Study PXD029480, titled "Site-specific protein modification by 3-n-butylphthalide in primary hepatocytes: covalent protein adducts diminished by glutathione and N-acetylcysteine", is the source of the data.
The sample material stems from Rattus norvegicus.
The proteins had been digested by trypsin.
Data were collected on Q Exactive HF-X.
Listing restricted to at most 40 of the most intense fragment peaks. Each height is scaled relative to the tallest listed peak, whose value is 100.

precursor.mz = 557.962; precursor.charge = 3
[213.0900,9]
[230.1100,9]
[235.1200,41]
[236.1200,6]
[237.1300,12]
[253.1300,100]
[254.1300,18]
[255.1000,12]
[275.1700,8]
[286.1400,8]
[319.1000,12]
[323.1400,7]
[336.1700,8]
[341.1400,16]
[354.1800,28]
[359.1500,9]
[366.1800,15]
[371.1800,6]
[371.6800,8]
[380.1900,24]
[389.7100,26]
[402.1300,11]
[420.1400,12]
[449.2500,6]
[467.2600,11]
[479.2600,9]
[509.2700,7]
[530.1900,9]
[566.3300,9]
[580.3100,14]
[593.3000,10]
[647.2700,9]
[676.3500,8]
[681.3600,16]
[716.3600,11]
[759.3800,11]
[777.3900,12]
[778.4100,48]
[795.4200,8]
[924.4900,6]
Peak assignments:
y(3) +AGK	275.1700
y(5) +SF	509.2700
y(6) +A	580.3100
y(7) +T	681.3600
y(8) +P	778.4100
y(8)^2	389.7100
b(2) +VH	237.1300
b(3) +E	366.1800
b(4) +L	479.2600
b(5) +N	593.3000
b(6)-H2O	676.3500
b(7)-H2O	777.3900
int. HEL	380.1900
Putative peptide: VHELNTTVPTASFAGK
How sure: 99%
Close rivals: none close
Calculated mass: 1670.8628 Da
Intensity explained: 34%
Bond coverage: 9 of 15
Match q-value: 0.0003
Measured neutral mass: 1670.864 Da
Cleavage: one end was not made by the enzyme
Stretches of unproven order: V1-H2, T6-V8, S12-F13, A14-K16